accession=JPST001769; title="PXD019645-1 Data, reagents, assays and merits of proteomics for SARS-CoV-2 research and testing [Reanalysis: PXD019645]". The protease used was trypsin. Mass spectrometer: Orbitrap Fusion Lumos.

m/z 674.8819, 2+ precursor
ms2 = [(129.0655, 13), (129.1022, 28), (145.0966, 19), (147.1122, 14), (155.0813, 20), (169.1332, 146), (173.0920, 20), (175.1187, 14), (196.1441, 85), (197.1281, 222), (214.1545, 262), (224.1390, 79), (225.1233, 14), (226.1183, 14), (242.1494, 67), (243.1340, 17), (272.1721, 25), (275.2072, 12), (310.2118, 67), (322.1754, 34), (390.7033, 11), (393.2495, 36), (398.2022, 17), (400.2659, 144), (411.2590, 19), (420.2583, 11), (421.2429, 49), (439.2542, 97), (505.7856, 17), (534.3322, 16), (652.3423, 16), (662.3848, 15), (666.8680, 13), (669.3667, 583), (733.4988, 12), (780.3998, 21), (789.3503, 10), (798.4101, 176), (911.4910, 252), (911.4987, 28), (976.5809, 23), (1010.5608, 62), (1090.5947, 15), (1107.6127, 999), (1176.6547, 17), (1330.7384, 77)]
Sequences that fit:
* QLPVLEPGDKPR - firm
Chemical formula: C60H101N17O18 | Monoisotopic mass: 1347.7510 Da | Error: -1.3 ppm | Cleavages seen: 8 of 11 | Neutral mass: 1347.749 Da | Residues whose order the peaks leave open: Q1-L2, P7-D9
Matched peaks:
mz,ion
175.12,y1+ +R
272.17,y2+ +P
400.27,y3+ +K
669.37,y6+ +PGD
798.41,y7+ +E
911.49,y8+ +L
1010.56,y9+ +V
505.79,y9++
1107.61,y10+ +P
242.15,b2+ +QL
652.34,y6-NH3+
780.40,y7-H2O+
390.70,y7-H2O++
1090.59,y10-NH3+
224.14,b2-H2O+
225.12,b2-NH3+
322.18,b3-NH3+
420.26,b4-H2O+
421.24,b4-NH3+
534.33,b5-NH3+
662.38,b6-H2O+
214.15,a2+
155.08,int. PG
169.13,int. PV-CO
197.13,int. PV
243.13,int. LE
310.21,int. LPV
398.20,int. PGDK
439.25,int. PVLE